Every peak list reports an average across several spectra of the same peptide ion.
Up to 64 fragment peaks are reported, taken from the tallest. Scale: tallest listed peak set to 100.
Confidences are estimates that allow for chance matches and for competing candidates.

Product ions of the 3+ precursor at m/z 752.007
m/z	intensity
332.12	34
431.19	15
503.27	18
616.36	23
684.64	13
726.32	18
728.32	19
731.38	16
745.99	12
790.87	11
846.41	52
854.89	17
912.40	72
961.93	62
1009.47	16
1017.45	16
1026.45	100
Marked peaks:
503.27  y(5)+
616.36  y(6)+
731.38  y(7)+
846.41  y(8)+
1009.47  y(9)+
726.32  y(13)++
854.89  y(15)++
912.40  y(16)++
961.93  y(17)++
1026.45  y(18)++
684.64  y(18)+++
728.32  y(19)+++
332.12  b(3)+
431.19  b(4)+
1017.45  y(18)-H2O++
745.99  p-H2O+++
Proposed peptide: AMEVDEKPTEDYN[Deamidated]DIGGLEK
How sure: 0.99
Chemical formula: C95H148N22O39S
Theoretical neutral mass: 2252.9995 Da
Cleavages seen: 11 of 19
Residues whose order the peaks leave open: E6-K7, P8-D11, G16-K20

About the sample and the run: The sample was sourced from Zea mays. The spectra were recorded with CID fragmentation.